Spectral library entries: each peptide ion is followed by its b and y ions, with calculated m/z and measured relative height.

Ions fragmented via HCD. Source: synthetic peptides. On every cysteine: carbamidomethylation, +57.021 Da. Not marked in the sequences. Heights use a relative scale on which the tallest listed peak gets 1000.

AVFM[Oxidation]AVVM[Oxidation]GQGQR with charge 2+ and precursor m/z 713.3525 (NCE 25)
(171.113 | 110) (b2); (175.119 | 100) (y1); (303.178 | 50) (y2); (318.181 | 190) (b3); (360.199 | 280) (y3); (465.217 | 330) (b4); (481.248 | 20) (y9^2); (488.258 | 60) (y4)
(536.254 | 330) (b5); (545.279 | 430) (y5); (554.766 | 220) (y10^2); (628.300 | 940) (y11^2); (635.322 | 360) (b6); (677.834 | 30) (y12^2); (692.314 | 590) (y6); (734.391 | 140) (b7)
(791.383 | 1000) (y7); (881.426 | 110) (b8); (890.451 | 480) (y8); (938.447 | 30) (b9); (961.488 | 590) (y9); (1066.506 | 50) (b10); (1108.524 | 170) (y10); (1251.586 | 20) (b12)
(1255.592 | 80) (y11)

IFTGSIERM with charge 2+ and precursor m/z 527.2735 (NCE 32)
(150.058 | 30) (y1); (261.160 | 170) (b2); (306.159 | 50) (y2); (362.207 | 10) (b3); (435.202 | 40) (y3); (548.286 | 50) (y4); (635.318 | 90) (y5); (692.340 | 320) (y6)
(793.387 | 1000) (y7); (940.456 | 260) (y8)

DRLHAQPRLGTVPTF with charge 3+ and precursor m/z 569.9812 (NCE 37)
(166.086 | 1000) (y1); (267.134 | 350) (y2); (272.135 | 80) (b2); (361.191 | 60) (b6^2); (364.187 | 380) (y3); (487.768 | 110) (b8^2); (494.285 | 20) (y9^2); (522.278 | 60) (b4)
(564.303 | 60) (y5); (572.820 | 60) (b10^2); (593.315 | 100) (b5); (623.344 | 870) (b11^2); (672.878 | 1000) (b12^2); (721.374 | 150) (b6); (771.929 | 140) (b14^2); (987.562 | 40) (y9)

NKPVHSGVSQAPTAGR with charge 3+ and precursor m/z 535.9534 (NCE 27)
(232.140 | 20) (y2); (243.145 | 90) (b2); (251.143 | 310) (y5^2); (286.661 | 30) (y6^2); (288.666 | 30) (b5^2); (303.178 | 20) (y3); (332.182 | 30) (b6^2); (360.693 | 60) (b7^2)
(394.206 | 40) (y8^2); (404.225 | 70) (y4); (410.227 | 100) (b8^2); (453.743 | 90) (b9^2); (501.278 | 1000) (y5); (515.767 | 20) (y11^2); (517.773 | 160) (b10^2); (553.291 | 310) (b11^2)
(572.315 | 320) (y6); (576.325 | 40) (b5); (584.297 | 170) (y12^2); (633.831 | 20) (y13^2); (682.357 | 980) (y14^2); (700.374 | 90) (y7); (720.379 | 20) (b7); (746.405 | 20) (y15^2)
(787.406 | 250) (y8); (819.447 | 40) (b8); (886.474 | 30) (y9); (906.479 | 20) (b9); (943.496 | 40) (y10); (1030.528 | 80) (y11); (1034.538 | 20) (b10); (1105.575 | 50) (b11)

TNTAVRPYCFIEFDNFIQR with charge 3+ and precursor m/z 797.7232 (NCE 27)
(175.119 | 170) (y1); (216.098 | 440) (b2); (303.178 | 230) (y2); (317.146 | 130) (b3); (388.183 | 70) (b4); (416.262 | 200) (y3); (452.238 | 10) (b8^2); (470.238 | 100) (y7^2)
(487.251 | 50) (b5); (532.253 | 220) (b9^2); (534.759 | 30) (y8^2); (563.330 | 160) (y4); (591.301 | 30) (y9^2); (605.787 | 400) (b10^2); (643.352 | 150) (b6); (662.329 | 130) (b11^2)
(664.835 | 10) (y10^2); (677.373 | 400) (y5); (726.851 | 100) (b12^2); (792.400 | 590) (y6); (800.385 | 20) (b13^2); (857.898 | 20) (b14^2); (874.909 | 30) (y13^2); (903.468 | 80) (b8)
(939.468 | 830) (y7); (952.959 | 140) (y14^2); (988.454 | 80) (b16^2); (1002.493 | 230) (y15^2); (1038.012 | 300) (y16^2); (1063.499 | 200) (b9); (1068.511 | 1000) (y8); (1088.536 | 580) (y17^2)
(1145.557 | 30) (y18^2); (1181.595 | 210) (y9); (1210.567 | 380) (b10); (1323.651 | 130) (b11); (1328.663 | 70) (y10); (1452.694 | 60) (b12); (1488.694 | 20) (y11)

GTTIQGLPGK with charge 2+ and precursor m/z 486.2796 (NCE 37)
(147.113 | 80) (y1); (159.076 | 40) (b2); (204.134 | 150) (y2); (260.124 | 30) (b3); (300.179 | 10) (y6^2); (301.187 | 1000) (y3); (414.271 | 40) (y4); (471.293 | 120) (y5)
(599.351 | 110) (y6); (712.435 | 50) (y7); (813.483 | 20) (y8)

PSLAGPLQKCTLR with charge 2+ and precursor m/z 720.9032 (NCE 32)
(175.119 | 217) (y1); (185.092 | 250) (b2); (288.203 | 33) (y2); (298.176 | 300) (b3); (369.213 | 100) (b4); (426.235 | 33) (b5); (508.289 | 133) (y8^2); (536.800 | 317) (y9^2)
(549.281 | 100) (y4); (572.319 | 333) (y10^2); (628.861 | 333) (y11^2); (672.377 | 267) (y12^2); (677.376 | 250) (y5); (805.435 | 183) (y6); (918.519 | 33) (y7); (1015.572 | 600) (y8)
(1072.593 | 1000) (y9); (1143.630 | 483) (y10); (1256.714 | 100) (y11); (1343.746 | 83) (y12)

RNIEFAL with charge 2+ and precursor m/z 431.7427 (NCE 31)
(132.102 | 510) (y1); (203.139 | 150) (y2); (257.143 | 20) (b4^2); (271.151 | 30) (b2); (384.235 | 140) (b3); (513.278 | 1000) (b4); (660.346 | 790) (b5); (731.383 | 400) (b6)